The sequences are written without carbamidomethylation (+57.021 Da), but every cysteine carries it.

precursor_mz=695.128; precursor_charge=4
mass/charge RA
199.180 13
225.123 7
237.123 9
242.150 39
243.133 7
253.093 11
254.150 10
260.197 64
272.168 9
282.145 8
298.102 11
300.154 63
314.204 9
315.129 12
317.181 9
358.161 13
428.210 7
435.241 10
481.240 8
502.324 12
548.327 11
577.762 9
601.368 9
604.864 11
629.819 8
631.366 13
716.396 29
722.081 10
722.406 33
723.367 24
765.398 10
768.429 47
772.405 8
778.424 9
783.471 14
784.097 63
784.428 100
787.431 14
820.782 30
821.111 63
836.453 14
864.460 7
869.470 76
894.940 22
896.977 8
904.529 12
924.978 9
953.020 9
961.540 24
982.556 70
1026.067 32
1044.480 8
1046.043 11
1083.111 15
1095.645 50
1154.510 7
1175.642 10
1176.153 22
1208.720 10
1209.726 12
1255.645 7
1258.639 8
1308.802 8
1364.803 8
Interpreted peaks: 225.123 int(EI-H2O), 242.150 int(LQ), 243.133 int(EI), 260.197 y2, 282.145 b3-H2O, 300.154 b3, 315.129 int(QGE), 358.161 int(IED), 428.210 b4, 435.241 y7++, 481.240 int(LTHE), 502.324 y4, 548.327 y9++, 604.864 y10++, 631.366 y5, 722.081 y18+++, 768.429 y6, 784.097 y20+++, 784.428 y20+++ 13C, 869.470 y7, 953.020 y16-NH3++, 961.540 y16++, 982.556 y8, 1026.067 y17++, 1095.645 y9, 1175.642 y20++, 1176.153 y20++ 13C, 1208.720 y10, 1209.726 y10 13C
Candidate sequences:
1. DALQGEIEDLEKEVIILTHEIELK, probability 99%
PTMs: none | Calculated mass: 2776.4746 Da | Intensity explained: 63% | Backbone bonds with an ion: 13 of 23 | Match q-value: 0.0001 | Organism: Nematostella vectensis | Measured neutral mass: 2776.483 Da | Stretches of unproven order: D1-L3, G5-E6, D9-V14, I21-E22, L23-K24

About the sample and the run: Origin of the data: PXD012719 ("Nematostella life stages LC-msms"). The biological material was derived from Nematostella vectensis. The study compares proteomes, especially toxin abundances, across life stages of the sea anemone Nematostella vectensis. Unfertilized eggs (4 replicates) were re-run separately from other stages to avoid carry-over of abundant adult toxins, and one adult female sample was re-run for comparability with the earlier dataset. Digested with trypsin. Fragment spectra were generated by HCD and measured on Q Exactive.